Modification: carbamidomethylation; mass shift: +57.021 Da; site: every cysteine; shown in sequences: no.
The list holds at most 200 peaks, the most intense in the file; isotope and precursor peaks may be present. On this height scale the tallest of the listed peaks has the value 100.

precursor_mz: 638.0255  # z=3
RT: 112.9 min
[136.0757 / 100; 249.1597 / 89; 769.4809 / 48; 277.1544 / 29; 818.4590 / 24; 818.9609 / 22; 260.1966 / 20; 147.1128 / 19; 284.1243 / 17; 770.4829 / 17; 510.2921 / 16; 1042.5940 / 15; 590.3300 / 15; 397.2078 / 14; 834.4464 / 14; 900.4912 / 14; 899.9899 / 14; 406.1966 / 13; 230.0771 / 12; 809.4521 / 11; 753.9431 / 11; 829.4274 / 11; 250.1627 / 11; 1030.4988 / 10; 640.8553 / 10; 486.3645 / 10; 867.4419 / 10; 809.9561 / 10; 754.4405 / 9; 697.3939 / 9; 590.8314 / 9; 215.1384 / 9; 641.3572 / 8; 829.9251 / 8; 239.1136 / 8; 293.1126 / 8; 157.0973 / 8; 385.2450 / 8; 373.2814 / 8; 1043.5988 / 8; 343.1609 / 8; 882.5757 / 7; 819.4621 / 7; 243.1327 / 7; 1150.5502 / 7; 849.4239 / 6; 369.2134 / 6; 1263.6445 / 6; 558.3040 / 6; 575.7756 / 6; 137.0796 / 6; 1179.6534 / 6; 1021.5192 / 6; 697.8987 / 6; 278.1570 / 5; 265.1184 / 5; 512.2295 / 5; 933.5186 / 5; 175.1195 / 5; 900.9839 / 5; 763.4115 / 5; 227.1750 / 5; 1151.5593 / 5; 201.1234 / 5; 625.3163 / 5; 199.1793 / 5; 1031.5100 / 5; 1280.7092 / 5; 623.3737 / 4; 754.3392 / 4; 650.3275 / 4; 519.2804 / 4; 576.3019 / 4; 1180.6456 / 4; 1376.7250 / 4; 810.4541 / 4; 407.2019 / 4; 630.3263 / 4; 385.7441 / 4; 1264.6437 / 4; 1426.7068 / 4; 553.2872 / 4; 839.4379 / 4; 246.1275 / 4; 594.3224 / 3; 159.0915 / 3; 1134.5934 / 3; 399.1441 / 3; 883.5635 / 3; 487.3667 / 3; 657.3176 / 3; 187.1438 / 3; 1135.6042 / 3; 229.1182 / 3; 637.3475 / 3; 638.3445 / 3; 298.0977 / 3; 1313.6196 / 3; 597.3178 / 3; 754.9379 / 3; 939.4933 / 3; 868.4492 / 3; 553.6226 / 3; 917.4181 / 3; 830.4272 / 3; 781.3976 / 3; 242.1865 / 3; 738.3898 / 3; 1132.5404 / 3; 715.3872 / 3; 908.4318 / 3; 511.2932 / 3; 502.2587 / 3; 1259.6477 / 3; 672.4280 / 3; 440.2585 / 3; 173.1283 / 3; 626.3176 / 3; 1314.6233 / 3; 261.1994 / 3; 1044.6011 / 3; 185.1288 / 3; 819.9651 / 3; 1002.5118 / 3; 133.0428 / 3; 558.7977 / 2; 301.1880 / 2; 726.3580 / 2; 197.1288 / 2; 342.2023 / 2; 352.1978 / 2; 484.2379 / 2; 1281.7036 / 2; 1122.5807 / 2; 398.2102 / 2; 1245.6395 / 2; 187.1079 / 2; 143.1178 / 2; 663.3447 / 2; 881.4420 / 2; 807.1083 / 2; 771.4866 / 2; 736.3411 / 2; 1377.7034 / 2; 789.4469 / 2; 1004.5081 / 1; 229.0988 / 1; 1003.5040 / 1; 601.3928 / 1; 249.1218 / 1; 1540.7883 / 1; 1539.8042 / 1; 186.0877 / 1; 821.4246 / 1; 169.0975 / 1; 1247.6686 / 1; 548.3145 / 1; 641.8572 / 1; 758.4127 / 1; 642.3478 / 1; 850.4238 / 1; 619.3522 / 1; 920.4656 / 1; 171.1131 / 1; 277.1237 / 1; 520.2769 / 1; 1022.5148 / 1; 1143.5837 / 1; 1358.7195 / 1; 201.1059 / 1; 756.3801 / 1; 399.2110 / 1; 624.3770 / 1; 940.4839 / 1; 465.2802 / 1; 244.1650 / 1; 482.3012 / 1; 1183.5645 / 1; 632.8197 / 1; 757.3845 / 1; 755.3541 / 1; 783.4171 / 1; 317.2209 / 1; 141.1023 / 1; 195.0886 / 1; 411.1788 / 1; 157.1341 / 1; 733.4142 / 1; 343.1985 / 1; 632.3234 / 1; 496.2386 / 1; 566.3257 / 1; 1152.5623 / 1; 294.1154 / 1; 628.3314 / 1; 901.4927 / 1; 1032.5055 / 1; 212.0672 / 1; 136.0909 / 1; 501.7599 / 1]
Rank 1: LYELLTHCIPADIIIK (almost certain, 99%)
Precursor mass error: +0.4 ppm
Backbone bonds with an ion: 15 of 15
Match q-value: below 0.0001
Protein match: Replication factor C subunit 3 (NEMVEDRAFT_v1g166966, A7S695)
Residues: 278-293
Organism: Nematostella vectensis
Precursor neutral mass: 1911.055 Da
Labelled peaks:
147.1128: y1
260.1966: y2
373.2814: y3
187.1438: y3^2
486.3645: y4
601.3928: y5
672.4280: y6
769.4809: y7
385.2450: y7^2
1042.5940: y9
1179.6534: y10
590.3300: y10^2
1280.7092: y11
640.8553: y11^2
697.3939: y12^2
753.9431: y13^2
818.4590: y14^2
899.9899: y15^2
277.1544: b2
406.1966: b3
519.2804: b4
733.4142: b6
1030.4988: b8
1143.5837: b9
1426.7068: b12
242.1865: y2-H2O
809.4521: y14-H2O^2
249.1597: a2
1002.5118: a8
141.1023: int PA-CO
169.0975: int PA
197.1288: int LT-H2O
199.1793: int LL-CO
201.1234: int DI-CO
215.1384: int LT
227.1750: int LL
229.1182: int DI
239.1136: int TH
243.1327: int EL
265.1184: int YE-CO
284.1243: int PAD
293.1126: int YE
298.0977: int HC
342.2023: int DII
352.1978: int LTH
397.2078: int IPAD
399.1441: int THC
411.1788: int HCI
465.2802: int LLTH
510.2921: int PADII
512.2295: int LTHC
623.3737: int PADIII
133.0428: imm. C(cam)
136.0757: imm. Y
137.0796: imm. Y 13C
250.1627: a2 13C
261.1994: y2 13C
278.1570: b2 13C
294.1154: int YE 13C
385.7441: y7^2 13C
398.2102: int IPAD 13C
407.2019: b3 13C
487.3667: y4 13C
511.2932: int PADII 13C
590.8314: y10^2 13C
624.3770: int PADIII 13C
641.3572: y11^2 13C
641.8572: y11^2 13C2
697.8987: y12^2 13C
754.4405: y13^2 13C
754.9379: y13^2 13C2
770.4829: y7 13C
771.4866: y7 13C2
809.9561: y14-H2O^2 13C
810.4541: y14-H2O^2 13C2
818.9609: y14^2 13C
819.4621: y14^2 13C2
819.9651: y14^2 13C3
900.4912: y15^2 13C
1031.5100: b8 13C
1032.5055: b8 13C2
1043.5988: y9 13C
1044.6011: y9 13C2
1281.7036: y11 13C

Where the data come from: The sample was sourced from Nematostella vectensis. The proteins were cleaved with trypsin. Fragment spectra were generated by HCD and measured on Q Exactive.